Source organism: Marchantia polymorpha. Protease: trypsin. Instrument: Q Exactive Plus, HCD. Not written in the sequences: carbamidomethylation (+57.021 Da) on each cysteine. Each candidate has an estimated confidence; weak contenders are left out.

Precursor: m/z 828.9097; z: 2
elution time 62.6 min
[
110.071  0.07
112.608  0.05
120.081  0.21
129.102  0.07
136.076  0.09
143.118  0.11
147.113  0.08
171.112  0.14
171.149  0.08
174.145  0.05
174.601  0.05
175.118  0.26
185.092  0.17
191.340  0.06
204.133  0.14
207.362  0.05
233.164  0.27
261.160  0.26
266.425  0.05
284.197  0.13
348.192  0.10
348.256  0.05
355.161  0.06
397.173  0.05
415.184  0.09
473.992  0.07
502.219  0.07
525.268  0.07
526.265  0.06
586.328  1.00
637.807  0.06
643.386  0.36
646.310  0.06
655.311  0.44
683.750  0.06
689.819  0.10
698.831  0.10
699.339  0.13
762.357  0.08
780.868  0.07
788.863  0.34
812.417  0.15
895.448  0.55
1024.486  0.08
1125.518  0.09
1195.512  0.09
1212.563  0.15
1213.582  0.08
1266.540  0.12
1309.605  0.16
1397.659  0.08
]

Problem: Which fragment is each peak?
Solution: 147.113 is y(1); 204.133 is y(2); 525.268 is y(5); 895.448 is y(9); 1024.486 is y(10); 1212.563 is y(12); 1309.605 is y(13); 655.311 is y(13)(2+); 698.831 is y(14)(2+); 261.160 is b(2); 348.192 is b(3); 762.357 is b(7); 129.102 is y(1)-18; 646.310 is y(13)-18(2+); 689.819 is y(14)-18(2+); 233.164 is a(2); 120.081 is imm. F; 136.076 is imm. Y; 699.339 is y(14)(2+)+i

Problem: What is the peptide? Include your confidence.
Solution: FLSPSTEPSSVGTYGK
How sure: 0.99

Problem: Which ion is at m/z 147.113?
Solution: The annotation at m/z 147.113 is y(1), which stands for the last residue (K), charge 1+.

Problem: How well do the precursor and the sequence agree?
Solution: The expected m/z is 828.9094, making the error +0.4 ppm.